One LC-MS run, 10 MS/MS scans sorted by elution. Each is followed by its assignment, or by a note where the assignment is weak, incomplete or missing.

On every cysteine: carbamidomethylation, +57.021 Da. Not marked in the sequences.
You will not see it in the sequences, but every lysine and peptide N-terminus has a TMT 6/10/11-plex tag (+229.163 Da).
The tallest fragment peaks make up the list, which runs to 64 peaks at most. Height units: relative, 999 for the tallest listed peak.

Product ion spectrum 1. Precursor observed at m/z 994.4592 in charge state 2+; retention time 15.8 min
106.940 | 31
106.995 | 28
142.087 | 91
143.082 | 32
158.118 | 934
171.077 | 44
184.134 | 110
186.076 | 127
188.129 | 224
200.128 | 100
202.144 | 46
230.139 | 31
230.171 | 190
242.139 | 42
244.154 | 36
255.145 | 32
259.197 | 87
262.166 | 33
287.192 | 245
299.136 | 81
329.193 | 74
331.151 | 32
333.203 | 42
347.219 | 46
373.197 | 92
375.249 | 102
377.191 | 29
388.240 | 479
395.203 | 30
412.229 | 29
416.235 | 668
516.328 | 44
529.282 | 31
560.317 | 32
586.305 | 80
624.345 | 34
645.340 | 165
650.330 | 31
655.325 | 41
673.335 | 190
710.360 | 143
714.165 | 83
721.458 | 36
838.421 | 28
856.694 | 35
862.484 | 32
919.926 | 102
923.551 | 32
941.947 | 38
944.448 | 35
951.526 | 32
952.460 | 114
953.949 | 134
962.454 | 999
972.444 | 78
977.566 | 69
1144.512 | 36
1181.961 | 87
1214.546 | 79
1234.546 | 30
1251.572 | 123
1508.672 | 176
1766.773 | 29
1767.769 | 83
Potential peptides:
1. GEP(ox)GSP(ox)GENGAP(ox)GQM(ox)GPR | 40%
Annotated peaks:
106.940 | 31 ?
106.995 | 28 ?
142.087 | 91 ?
143.082 | 32 ?
158.118 | 934 ?
171.077 | 44 ?
184.134 | 110 ?
186.076 | 127 ?
188.129 | 224 ?
200.128 | 100 ?
202.144 | 46 ?
230.139 | 31 ?
230.171 | 190 whole tag
242.139 | 42 ?
244.154 | 36 ?
255.145 | 32 y2-NH3
259.197 | 87 a1
262.166 | 33 ?
287.192 | 245 b1
299.136 | 81 int(P(ox)GQ)
329.193 | 74 y3
331.151 | 32 ?
333.203 | 42 ?
347.219 | 46 ?
373.197 | 92 ?
375.249 | 102 ?
377.191 | 29 ?
388.240 | 479 a2
395.203 | 30 ?
412.229 | 29 y4-CH4SO
416.235 | 668 b2
516.328 | 44 ?
529.282 | 31 b3
560.317 | 32 ?
586.305 | 80 b4
624.345 | 34 ?
645.340 | 165 a5
650.330 | 31 ?
655.325 | 41 b5-H2O
673.335 | 190 b5
710.360 | 143 y7-CH4SO
714.165 | 83 ?
721.458 | 36 ?
838.421 | 28 y9-CH4SO
856.694 | 35 ?
862.484 | 32 ?
919.926 | 102 ?
923.551 | 32 ?
941.947 | 38 ?
944.448 | 35 a8
951.526 | 32 ?
952.460 | 114 y10-CH4SO
953.949 | 134 ?
962.454 | 999 precursor-CH4SO++
972.444 | 78 b8
977.566 | 69 ?
1144.512 | 36 ?
1181.961 | 87 ?
1214.546 | 79 b11
1234.546 | 30 ?
1251.572 | 123 y13-CH4SO
1508.672 | 176 y16-CH4SO
1766.773 | 29 ?
1767.769 | 83 ?

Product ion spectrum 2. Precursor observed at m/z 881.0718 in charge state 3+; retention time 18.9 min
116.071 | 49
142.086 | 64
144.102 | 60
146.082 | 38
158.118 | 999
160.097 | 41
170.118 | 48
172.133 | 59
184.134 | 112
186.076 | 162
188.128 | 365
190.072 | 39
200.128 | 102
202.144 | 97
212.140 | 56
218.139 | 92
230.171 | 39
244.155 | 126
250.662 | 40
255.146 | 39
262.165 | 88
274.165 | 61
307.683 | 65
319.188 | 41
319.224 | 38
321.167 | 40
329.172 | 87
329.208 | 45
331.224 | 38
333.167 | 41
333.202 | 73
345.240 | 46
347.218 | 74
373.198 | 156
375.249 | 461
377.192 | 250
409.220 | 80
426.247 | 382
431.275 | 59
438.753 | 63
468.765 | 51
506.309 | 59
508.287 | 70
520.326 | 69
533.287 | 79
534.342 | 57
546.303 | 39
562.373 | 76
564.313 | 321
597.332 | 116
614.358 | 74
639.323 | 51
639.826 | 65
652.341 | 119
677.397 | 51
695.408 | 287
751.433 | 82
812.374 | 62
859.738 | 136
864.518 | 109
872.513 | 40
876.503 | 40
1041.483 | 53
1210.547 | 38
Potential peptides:
1. NRNPPQEM(ox)EEETQCPEPGPR as its M+1 isotope | 90%
Share of listed intensity explained: 17% | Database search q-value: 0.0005 | Species: Mus musculus
Annotated peaks:
116.071 | 49 ?
142.086 | 64 ?
144.102 | 60 ?
146.082 | 38 ?
158.118 | 999 ?
160.097 | 41 ?
170.118 | 48 ?
172.133 | 59 ?
184.134 | 112 ?
186.076 | 162 ?
188.128 | 365 ?
190.072 | 39 ?
200.128 | 102 ?
202.144 | 97 ?
212.140 | 56 ?
218.139 | 92 ?
230.171 | 39 whole tag
244.155 | 126 ?
250.662 | 40 b2++
255.146 | 39 y2-NH3
262.165 | 88 ?
274.165 | 61 ?
307.683 | 65 b3++
319.188 | 41 ?
319.224 | 38 ?
321.167 | 40 ?
329.172 | 87 ?
329.208 | 45 ?
331.224 | 38 ?
333.167 | 41 ?
333.202 | 73 ?
345.240 | 46 ?
347.218 | 74 ?
373.198 | 156 ?
375.249 | 461 ?
377.192 | 250 ?
409.220 | 80 y4-NH3
426.247 | 382 y4
431.275 | 59 ?
438.753 | 63 ?
468.765 | 51 b6++
506.309 | 59 ?
508.287 | 70 ?
520.326 | 69 ?
533.287 | 79 b7++
534.342 | 57 ?
546.303 | 39 ?
562.373 | 76 ?
564.313 | 321 ?
597.332 | 116 b3-NH3
614.358 | 74 b3
639.323 | 51 ?
639.826 | 65 ?
652.341 | 119 y6
677.397 | 51 ?
695.408 | 287 ?
751.433 | 82 ?
812.374 | 62 y7
859.738 | 136 ?
864.518 | 109 ?
872.513 | 40 ?
876.503 | 40 ?
1041.483 | 53 y9
1210.547 | 38 ?

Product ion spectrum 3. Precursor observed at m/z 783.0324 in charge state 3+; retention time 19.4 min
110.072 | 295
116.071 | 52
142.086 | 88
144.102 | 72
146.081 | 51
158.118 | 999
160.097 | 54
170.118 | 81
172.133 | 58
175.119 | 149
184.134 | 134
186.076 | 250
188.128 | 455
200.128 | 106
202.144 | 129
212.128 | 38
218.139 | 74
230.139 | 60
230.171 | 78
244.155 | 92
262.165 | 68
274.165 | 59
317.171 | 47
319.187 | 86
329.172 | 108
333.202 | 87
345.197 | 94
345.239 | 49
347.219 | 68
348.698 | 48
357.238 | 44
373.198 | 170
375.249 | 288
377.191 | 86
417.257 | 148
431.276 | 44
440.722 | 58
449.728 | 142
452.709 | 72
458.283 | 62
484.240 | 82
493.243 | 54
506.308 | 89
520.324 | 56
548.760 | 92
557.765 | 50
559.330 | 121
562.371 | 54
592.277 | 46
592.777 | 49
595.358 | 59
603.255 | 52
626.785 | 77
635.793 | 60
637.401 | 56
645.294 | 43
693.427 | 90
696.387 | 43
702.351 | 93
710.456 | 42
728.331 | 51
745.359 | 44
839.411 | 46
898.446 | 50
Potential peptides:
1. DLTHSDSESSLHM(ox)SDRQ(deam)R | 35%
Annotated peaks:
110.072 | 295 immonium H
116.071 | 52 ?
142.086 | 88 ?
144.102 | 72 ?
146.081 | 51 ?
158.118 | 999 ?
160.097 | 54 ?
170.118 | 81 ?
172.133 | 58 ?
175.119 | 149 y1
184.134 | 134 ?
186.076 | 250 ?
188.128 | 455 ?
200.128 | 106 ?
202.144 | 129 ?
212.128 | 38 ?
218.139 | 74 ?
230.139 | 60 ?
230.171 | 78 whole tag
244.155 | 92 ?
262.165 | 68 ?
274.165 | 59 ?
317.171 | 47 ?
319.187 | 86 ?
329.172 | 108 ?
333.202 | 87 ?
345.197 | 94 b1
345.239 | 49 ?
347.219 | 68 ?
348.698 | 48 b4++
357.238 | 44 ?
373.198 | 170 ?
375.249 | 288 ?
377.191 | 86 ?
417.257 | 148 ?
431.276 | 44 ?
440.722 | 58 b6-H2O++
449.728 | 142 b6++
452.709 | 72 ?
458.283 | 62 b2
484.240 | 82 b7-H2O++
493.243 | 54 b7++
506.308 | 89 ?
520.324 | 56 ?
548.760 | 92 b8-H2O++
557.765 | 50 b8++
559.330 | 121 b3
562.371 | 54 ?
592.277 | 46 b9-H2O++
592.777 | 49 b9-H2O++ isotope
595.358 | 59 ?
603.255 | 52 ?
626.785 | 77 ?
635.793 | 60 b10-H2O++
637.401 | 56 ?
645.294 | 43 y5-NH3
693.427 | 90 ?
696.387 | 43 b4
702.351 | 93 ?
710.456 | 42 ?
728.331 | 51 ?
745.359 | 44 y6-CH4SO
839.411 | 46 ?
898.446 | 50 b6

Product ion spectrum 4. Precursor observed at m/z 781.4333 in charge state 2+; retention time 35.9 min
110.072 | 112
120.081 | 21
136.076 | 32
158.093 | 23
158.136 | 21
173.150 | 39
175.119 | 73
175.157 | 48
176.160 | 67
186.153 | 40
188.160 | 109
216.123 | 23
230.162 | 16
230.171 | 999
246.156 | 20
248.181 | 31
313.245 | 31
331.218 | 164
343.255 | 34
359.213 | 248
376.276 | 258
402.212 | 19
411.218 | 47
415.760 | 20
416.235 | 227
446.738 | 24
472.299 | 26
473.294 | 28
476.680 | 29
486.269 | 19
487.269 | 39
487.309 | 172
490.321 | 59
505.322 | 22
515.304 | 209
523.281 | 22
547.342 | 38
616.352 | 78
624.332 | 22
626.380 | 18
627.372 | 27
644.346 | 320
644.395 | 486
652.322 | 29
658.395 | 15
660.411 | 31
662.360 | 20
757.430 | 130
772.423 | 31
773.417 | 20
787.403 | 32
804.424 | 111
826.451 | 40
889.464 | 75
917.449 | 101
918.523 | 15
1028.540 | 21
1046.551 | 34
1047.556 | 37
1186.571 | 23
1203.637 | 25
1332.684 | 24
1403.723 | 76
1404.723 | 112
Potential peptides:
1. EGVELCPGNK as its M+1 isotope | 99%
Share of listed intensity explained: 69% | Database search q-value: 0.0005
Annotated peaks:
110.072 | 112 ?
120.081 | 21 ?
136.076 | 32 ?
158.093 | 23 ?
158.136 | 21 ?
173.150 | 39 ?
175.119 | 73 ?
175.157 | 48 ?
176.160 | 67 ?
186.153 | 40 ?
188.160 | 109 ?
216.123 | 23 ?
230.162 | 16 ?
230.171 | 999 whole tag
246.156 | 20 ?
248.181 | 31 ?
313.245 | 31 ?
331.218 | 164 a1
343.255 | 34 ?
359.213 | 248 b1
376.276 | 258 y1
402.212 | 19 ?
411.218 | 47 ?
415.760 | 20 ?
416.235 | 227 b2
446.738 | 24 ?
472.299 | 26 ?
473.294 | 28 y2-NH3
476.680 | 29 ?
486.269 | 19 ?
487.269 | 39 ?
487.309 | 172 a3
490.321 | 59 y2
505.322 | 22 ?
515.304 | 209 b3
523.281 | 22 ?
547.342 | 38 y3
616.352 | 78 a4
624.332 | 22 ?
626.380 | 18 y4-H2O
627.372 | 27 y4-NH3
644.346 | 320 b4
644.395 | 486 y4
652.322 | 29 ?
658.395 | 15 ?
660.411 | 31 ?
662.360 | 20 ?
757.430 | 130 b5
772.423 | 31 ?
773.417 | 20 ?
787.403 | 32 y5-NH3
804.424 | 111 y5
826.451 | 40 ?
889.464 | 75 ?
917.449 | 101 ?
918.523 | 15 ?
1028.540 | 21 y7-H2O
1046.551 | 34 y7
1047.556 | 37 y7 isotope
1186.571 | 23 ?
1203.637 | 25 ?
1332.684 | 24 ?
1403.723 | 76 ?
1404.723 | 112 ?

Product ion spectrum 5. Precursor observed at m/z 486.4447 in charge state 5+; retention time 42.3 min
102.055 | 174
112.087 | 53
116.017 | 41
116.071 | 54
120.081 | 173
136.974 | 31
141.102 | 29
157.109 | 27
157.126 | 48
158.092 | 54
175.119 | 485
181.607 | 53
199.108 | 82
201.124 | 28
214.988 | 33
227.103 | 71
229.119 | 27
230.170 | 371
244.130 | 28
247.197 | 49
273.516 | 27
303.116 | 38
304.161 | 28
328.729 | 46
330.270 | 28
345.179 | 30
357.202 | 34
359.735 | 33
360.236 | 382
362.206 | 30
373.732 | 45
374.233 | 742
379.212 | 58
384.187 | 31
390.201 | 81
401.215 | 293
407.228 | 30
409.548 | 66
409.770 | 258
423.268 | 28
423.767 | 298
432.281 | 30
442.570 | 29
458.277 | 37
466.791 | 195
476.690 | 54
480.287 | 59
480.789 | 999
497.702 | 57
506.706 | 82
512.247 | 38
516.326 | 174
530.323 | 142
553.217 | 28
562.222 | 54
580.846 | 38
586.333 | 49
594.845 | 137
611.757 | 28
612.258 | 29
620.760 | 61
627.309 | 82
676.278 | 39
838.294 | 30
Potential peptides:
1. CKVNVEVEFAEPEPER with a calcium ion in place of two protons (+37.947 Da); the site is not settled | 90%
Species: Mus musculus
Annotated peaks:
102.055 | 174 immonium E
112.087 | 53 immonium R-NH3
116.017 | 41 ?
116.071 | 54 ?
120.081 | 173 immonium F
136.974 | 31 ?
141.102 | 29 ?
157.109 | 27 y1-H2O
157.126 | 48 ?
158.092 | 54 y1-NH3
175.119 | 485 y1
181.607 | 53 ?
199.108 | 82 int(PE-CO)
201.124 | 28 int(VE-CO)
214.988 | 33 ?
227.103 | 71 int(PE)
229.119 | 27 int(VE)
230.170 | 371 whole tag
244.130 | 28 ?
247.197 | 49 ?
273.516 | 27 ?
303.116 | 38 ?
304.161 | 28 y2
328.729 | 46 ?
330.270 | 28 ?
345.179 | 30 ?
357.202 | 34 ?
359.735 | 33 ?
360.236 | 382 ?
362.206 | 30 a1
373.732 | 45 ?
374.233 | 742 b2++
379.212 | 58 ?
384.187 | 31 y3-NH3
390.201 | 81 b1
401.215 | 293 y3
407.228 | 30 ?
409.548 | 66 ?
409.770 | 258 ?
423.268 | 28 ?
423.767 | 298 b3++
432.281 | 30 ?
442.570 | 29 ?
458.277 | 37 ?
466.791 | 195 ?
476.690 | 54 ?
480.287 | 59 ?
480.789 | 999 b4++
497.702 | 57 y8-H2O++
506.706 | 82 y8++
512.247 | 38 y4-H2O
516.326 | 174 ?
530.323 | 142 b5++
553.217 | 28 ?
562.222 | 54 y9-H2O++
580.846 | 38 ?
586.333 | 49 b6-NH3++
594.845 | 137 b6++
611.757 | 28 y10-H2O++
612.258 | 29 y10-H2O++ isotope
620.760 | 61 y10++
627.309 | 82 y5
676.278 | 39 y11-H2O++
838.294 | 30 ?

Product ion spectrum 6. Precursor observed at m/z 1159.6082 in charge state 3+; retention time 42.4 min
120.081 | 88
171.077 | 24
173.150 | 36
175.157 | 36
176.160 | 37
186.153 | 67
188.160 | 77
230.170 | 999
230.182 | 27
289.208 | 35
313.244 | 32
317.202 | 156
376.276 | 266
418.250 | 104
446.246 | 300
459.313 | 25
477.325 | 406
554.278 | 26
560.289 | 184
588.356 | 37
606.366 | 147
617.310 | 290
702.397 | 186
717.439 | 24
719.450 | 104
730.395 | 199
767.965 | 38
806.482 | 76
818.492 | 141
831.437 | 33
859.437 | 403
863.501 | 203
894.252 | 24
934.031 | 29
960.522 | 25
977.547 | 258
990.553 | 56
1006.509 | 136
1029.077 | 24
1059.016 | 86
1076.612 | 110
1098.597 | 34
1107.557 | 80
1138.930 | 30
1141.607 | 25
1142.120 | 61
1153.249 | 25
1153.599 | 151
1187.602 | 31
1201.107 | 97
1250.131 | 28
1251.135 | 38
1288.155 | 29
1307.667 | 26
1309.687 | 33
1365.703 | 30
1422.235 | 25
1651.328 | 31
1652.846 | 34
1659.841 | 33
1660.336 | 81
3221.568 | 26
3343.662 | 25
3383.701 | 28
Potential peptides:
1. SENGLEFTSSGSANTETTKVNGSLETK as its M+1 isotope | 85%
2. SENGLEFTSSGSAN(deam)TETTKVNGSLETK | 15%
The extra dalton could be deamidation or an isotope peak.
Share of listed intensity explained: 81% | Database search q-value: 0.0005 | Species: Mus musculus
Annotated peaks, assuming the first:
120.081 | 88 immonium F
171.077 | 24 ?
173.150 | 36 ?
175.157 | 36 ?
176.160 | 37 ?
186.153 | 67 ?
188.160 | 77 ?
230.170 | 999 whole tag
230.182 | 27 ?
289.208 | 35 a1
313.244 | 32 ?
317.202 | 156 b1
376.276 | 266 y1
418.250 | 104 a2
446.246 | 300 b2
459.313 | 25 y2-H2O
477.325 | 406 y2
554.278 | 26 ?
560.289 | 184 b3
588.356 | 37 y3-H2O
606.366 | 147 y3
617.310 | 290 b4
702.397 | 186 a5
717.439 | 24 y9++
719.450 | 104 y4
730.395 | 199 b5
767.965 | 38 y10++
806.482 | 76 y5
818.492 | 141 y11++
831.437 | 33 a6
859.437 | 403 b6
863.501 | 203 y6
894.252 | 24 ?
934.031 | 29 ?
960.522 | 25 y7-NH3
977.547 | 258 y7
990.553 | 56 y14++
1006.509 | 136 b7
1029.077 | 24 ?
1059.016 | 86 ?
1076.612 | 110 y8
1098.597 | 34 ?
1107.557 | 80 b8
1138.930 | 30 ?
1141.607 | 25 y18++
1142.120 | 61 ?
1153.249 | 25 ?
1153.599 | 151 precursor-NH3+++
1187.602 | 31 ?
1201.107 | 97 ?
1250.131 | 28 b20++
1251.135 | 38 ?
1288.155 | 29 ?
1307.667 | 26 ?
1309.687 | 33 ?
1365.703 | 30 ?
1422.235 | 25 ?
1651.328 | 31 ?
1652.846 | 34 ?
1659.841 | 33 ?
1660.336 | 81 ?
3221.568 | 26 ?
3343.662 | 25 ?
3383.701 | 28 ?

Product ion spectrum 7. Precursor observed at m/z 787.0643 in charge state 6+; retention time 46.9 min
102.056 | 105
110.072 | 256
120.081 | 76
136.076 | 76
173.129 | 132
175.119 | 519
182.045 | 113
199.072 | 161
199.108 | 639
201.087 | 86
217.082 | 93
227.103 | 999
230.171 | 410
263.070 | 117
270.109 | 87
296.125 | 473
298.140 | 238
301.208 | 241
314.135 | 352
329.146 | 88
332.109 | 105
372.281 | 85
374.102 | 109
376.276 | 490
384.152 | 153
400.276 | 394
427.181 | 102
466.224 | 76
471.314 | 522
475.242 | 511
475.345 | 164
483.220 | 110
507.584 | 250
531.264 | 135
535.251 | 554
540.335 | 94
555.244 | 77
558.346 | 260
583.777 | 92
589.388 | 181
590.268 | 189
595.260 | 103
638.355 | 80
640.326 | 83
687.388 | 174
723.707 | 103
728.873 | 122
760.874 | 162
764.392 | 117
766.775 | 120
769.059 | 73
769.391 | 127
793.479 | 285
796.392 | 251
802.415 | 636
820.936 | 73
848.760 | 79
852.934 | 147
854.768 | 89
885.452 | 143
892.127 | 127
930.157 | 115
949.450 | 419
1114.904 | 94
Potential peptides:
1. AVASEDM(ox)PESLPEAEQLLQQHAAIKEEIDAHRDDYHR as its M+1 isotope | 85%
Share of listed intensity explained: 54% | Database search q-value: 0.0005 | Species: Mus musculus
Annotated peaks:
102.056 | 105 immonium E
110.072 | 256 immonium H
120.081 | 76 ?
136.076 | 76 immonium Y
173.129 | 132 ?
175.119 | 519 y1
182.045 | 113 ?
199.072 | 161 ?
199.108 | 639 ?
201.087 | 86 ?
217.082 | 93 ?
227.103 | 999 ?
230.171 | 410 whole tag
263.070 | 117 ?
270.109 | 87 ?
296.125 | 473 int(PES-H2O)
298.140 | 238 int(PEA)
301.208 | 241 b1
314.135 | 352 int(PES)
329.146 | 88 int(AEQ)
332.109 | 105 int(SED)
372.281 | 85 a2
374.102 | 109 ?
376.276 | 490 ?
384.152 | 153 ?
400.276 | 394 b2
427.181 | 102 int(PEAE)
466.224 | 76 ?
471.314 | 522 b3
475.242 | 511 y3
475.345 | 164 ?
483.220 | 110 ?
507.584 | 250 ?
531.264 | 135 ?
535.251 | 554 y8++
540.335 | 94 b4-H2O
555.244 | 77 int(PEAEQ)
558.346 | 260 b4
583.777 | 92 ?
589.388 | 181 ?
590.268 | 189 y4
595.260 | 103 ?
638.355 | 80 ?
640.326 | 83 ?
687.388 | 174 b5
723.707 | 103 ?
728.873 | 122 ?
760.874 | 162 ?
764.392 | 117 ?
766.775 | 120 ?
769.059 | 73 y17+++
769.391 | 127 y17+++ isotope
793.479 | 285 ?
796.392 | 251 ?
802.415 | 636 b6
820.936 | 73 ?
848.760 | 79 ?
852.934 | 147 ?
854.768 | 89 ?
885.452 | 143 b7-CH4SO
892.127 | 127 y20+++
930.157 | 115 ?
949.450 | 419 b7
1114.904 | 94 ?

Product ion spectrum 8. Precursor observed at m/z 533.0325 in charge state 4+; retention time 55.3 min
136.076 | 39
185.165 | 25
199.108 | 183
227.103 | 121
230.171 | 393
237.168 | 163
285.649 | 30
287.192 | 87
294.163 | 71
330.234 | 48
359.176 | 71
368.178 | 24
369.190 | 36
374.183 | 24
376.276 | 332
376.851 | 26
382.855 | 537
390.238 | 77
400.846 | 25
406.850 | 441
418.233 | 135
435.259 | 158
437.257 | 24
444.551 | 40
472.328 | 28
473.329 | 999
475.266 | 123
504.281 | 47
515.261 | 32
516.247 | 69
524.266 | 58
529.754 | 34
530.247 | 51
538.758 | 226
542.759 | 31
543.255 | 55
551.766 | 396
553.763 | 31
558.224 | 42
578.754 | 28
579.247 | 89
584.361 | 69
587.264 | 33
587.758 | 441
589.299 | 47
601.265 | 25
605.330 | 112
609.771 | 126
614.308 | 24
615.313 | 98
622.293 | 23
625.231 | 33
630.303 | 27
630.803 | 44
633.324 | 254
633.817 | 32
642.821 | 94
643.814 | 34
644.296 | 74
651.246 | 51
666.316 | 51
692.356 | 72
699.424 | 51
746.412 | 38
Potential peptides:
1. GMNTLVGYDLVPEPK with a calcium ion in place of two protons (+37.947 Da) (unlocalised) | 90%
Species: Mus musculus
Annotated peaks:
136.076 | 39 immonium Y
185.165 | 25 ?
199.108 | 183 ?
227.103 | 121 ?
230.171 | 393 whole tag
237.168 | 163 y2++
285.649 | 30 ?
287.192 | 87 b1
294.163 | 71 ?
330.234 | 48 ?
359.176 | 71 ?
368.178 | 24 ?
369.190 | 36 ?
374.183 | 24 ?
376.276 | 332 y1
376.851 | 26 ?
382.855 | 537 ?
390.238 | 77 a2
400.846 | 25 ?
406.850 | 441 ?
418.233 | 135 b2
435.259 | 158 ?
437.257 | 24 ?
444.551 | 40 ?
472.328 | 28 ?
473.329 | 999 y2
475.266 | 123 ?
504.281 | 47 a3
515.261 | 32 ?
516.247 | 69 ?
524.266 | 58 y7-NH3++
529.754 | 34 ?
530.247 | 51 ?
538.758 | 226 ?
542.759 | 31 ?
543.255 | 55 ?
551.766 | 396 ?
553.763 | 31 ?
558.224 | 42 ?
578.754 | 28 ?
579.247 | 89 ?
584.361 | 69 y3-H2O
587.264 | 33 ?
587.758 | 441 ?
589.299 | 47 ?
601.265 | 25 ?
605.330 | 112 a4
609.771 | 126 ?
614.308 | 24 y8++
615.313 | 98 b4-H2O
622.293 | 23 ?
625.231 | 33 ?
630.303 | 27 ?
630.803 | 44 ?
633.324 | 254 b4
633.817 | 32 y9-H2O++
642.821 | 94 y9++
643.814 | 34 ?
644.296 | 74 ?
651.246 | 51 ?
666.316 | 51 ?
692.356 | 72 y10++
699.424 | 51 y4
746.412 | 38 b5

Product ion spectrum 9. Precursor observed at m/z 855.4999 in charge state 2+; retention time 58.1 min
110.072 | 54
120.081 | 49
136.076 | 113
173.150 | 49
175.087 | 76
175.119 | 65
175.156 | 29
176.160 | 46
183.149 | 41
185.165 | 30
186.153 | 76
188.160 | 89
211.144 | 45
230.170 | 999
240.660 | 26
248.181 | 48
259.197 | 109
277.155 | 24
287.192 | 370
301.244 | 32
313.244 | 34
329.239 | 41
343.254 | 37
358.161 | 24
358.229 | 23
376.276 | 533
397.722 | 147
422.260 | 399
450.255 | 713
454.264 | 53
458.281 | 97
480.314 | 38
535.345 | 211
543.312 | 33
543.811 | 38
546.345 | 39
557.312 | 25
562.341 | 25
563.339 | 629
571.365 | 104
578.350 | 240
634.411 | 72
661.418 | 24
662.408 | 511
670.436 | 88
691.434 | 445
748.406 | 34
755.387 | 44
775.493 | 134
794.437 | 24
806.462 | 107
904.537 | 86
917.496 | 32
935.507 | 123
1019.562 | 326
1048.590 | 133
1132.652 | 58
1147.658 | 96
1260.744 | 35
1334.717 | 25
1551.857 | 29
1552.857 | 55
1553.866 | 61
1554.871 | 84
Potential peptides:
1. GYIVIEDLW(ox)K | 90%
Share of listed intensity explained: 77% | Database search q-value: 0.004 | Species: Mus musculus
Annotated peaks:
110.072 | 54 ?
120.081 | 49 ?
136.076 | 113 immonium Y
173.150 | 49 ?
175.087 | 76 ?
175.119 | 65 ?
175.156 | 29 ?
176.160 | 46 ?
183.149 | 41 ?
185.165 | 30 ?
186.153 | 76 ?
188.160 | 89 ?
211.144 | 45 ?
230.170 | 999 whole tag
240.660 | 26 ?
248.181 | 48 ?
259.197 | 109 a1
277.155 | 24 int(YI)
287.192 | 370 b1
301.244 | 32 ?
313.244 | 34 ?
329.239 | 41 ?
343.254 | 37 ?
358.161 | 24 int(IED)
358.229 | 23 ?
376.276 | 533 y1
397.722 | 147 ?
422.260 | 399 a2
450.255 | 713 b2
454.264 | 53 ?
458.281 | 97 ?
480.314 | 38 ?
535.345 | 211 a3
543.312 | 33 ?
543.811 | 38 ?
546.345 | 39 ?
557.312 | 25 ?
562.341 | 25 ?
563.339 | 629 b3
571.365 | 104 ?
578.350 | 240 y2
634.411 | 72 a4
661.418 | 24 ?
662.408 | 511 b4
670.436 | 88 ?
691.434 | 445 y3
748.406 | 34 ?
755.387 | 44 ?
775.493 | 134 b5
794.437 | 24 ?
806.462 | 107 y4
904.537 | 86 b6
917.496 | 32 y5-H2O
935.507 | 123 y5
1019.562 | 326 b7
1048.590 | 133 y6
1132.652 | 58 b8
1147.658 | 96 y7
1260.744 | 35 y8
1334.717 | 25 b9
1551.857 | 29 ?
1552.857 | 55 ?
1553.866 | 61 ?
1554.871 | 84 ?

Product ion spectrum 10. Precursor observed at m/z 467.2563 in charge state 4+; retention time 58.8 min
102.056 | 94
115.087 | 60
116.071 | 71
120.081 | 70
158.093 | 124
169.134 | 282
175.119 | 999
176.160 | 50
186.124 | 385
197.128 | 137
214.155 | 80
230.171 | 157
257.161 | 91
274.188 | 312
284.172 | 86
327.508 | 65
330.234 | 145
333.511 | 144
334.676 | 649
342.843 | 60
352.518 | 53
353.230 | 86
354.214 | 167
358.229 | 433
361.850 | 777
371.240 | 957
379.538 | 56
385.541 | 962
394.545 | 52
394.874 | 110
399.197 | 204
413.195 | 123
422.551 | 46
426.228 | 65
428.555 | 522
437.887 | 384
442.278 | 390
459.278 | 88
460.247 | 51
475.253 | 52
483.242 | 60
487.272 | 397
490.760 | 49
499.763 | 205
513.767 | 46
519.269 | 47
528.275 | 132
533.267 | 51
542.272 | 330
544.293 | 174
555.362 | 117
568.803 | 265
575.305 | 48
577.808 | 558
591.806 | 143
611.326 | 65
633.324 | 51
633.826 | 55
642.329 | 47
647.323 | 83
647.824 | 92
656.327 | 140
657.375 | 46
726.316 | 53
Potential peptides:
1. QEGLALFGVELAPVR with a calcium ion in place of two protons (+37.947 Da) (unlocalised) | 90%
Species: Mus musculus
Annotated peaks:
102.056 | 94 immonium E
115.087 | 60 ?
116.071 | 71 ?
120.081 | 70 immonium F
158.093 | 124 y1-NH3
169.134 | 282 ?
175.119 | 999 y1
176.160 | 50 ?
186.124 | 385 y3++
197.128 | 137 ?
214.155 | 80 ?
230.171 | 157 whole tag
257.161 | 91 y2-NH3
274.188 | 312 y2
284.172 | 86 ?
327.508 | 65 ?
330.234 | 145 a1
333.511 | 144 ?
334.676 | 649 ?
342.843 | 60 ?
352.518 | 53 ?
353.230 | 86 y3-H2O
354.214 | 167 y3-NH3
358.229 | 433 b1
361.850 | 777 ?
371.240 | 957 y3
379.538 | 56 ?
385.541 | 962 ?
394.545 | 52 ?
394.874 | 110 ?
399.197 | 204 ?
413.195 | 123 ?
422.551 | 46 ?
426.228 | 65 ?
428.555 | 522 ?
437.887 | 384 ?
442.278 | 390 y4
459.278 | 88 a2
460.247 | 51 ?
475.253 | 52 ?
483.242 | 60 ?
487.272 | 397 b2
490.760 | 49 ?
499.763 | 205 ?
513.767 | 46 ?
519.269 | 47 ?
528.275 | 132 ?
533.267 | 51 ?
542.272 | 330 ?
544.293 | 174 b3
555.362 | 117 y5
568.803 | 265 ?
575.305 | 48 ?
577.808 | 558 ?
591.806 | 143 ?
611.326 | 65 ?
633.324 | 51 ?
633.826 | 55 ?
642.329 | 47 ?
647.323 | 83 ?
647.824 | 92 ?
656.327 | 140 ?
657.375 | 46 b4
726.316 | 53 ?

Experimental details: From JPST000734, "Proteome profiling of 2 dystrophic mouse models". The sample derives from Mus musculus. Experimental condition: strain: C57BL/6 background; material: tibialis anterior muscle; health: mixed: healthy and Duchenne muscular dystrophy models; time: 16 weeks of age; multiplexed genotypes: wild type, mdx, mdx52 (3 mice each); fraction: IEF fraction 46. Cleaved with trypsin. The fragmentation method was HCD, and the measurements were made on Q Exactive.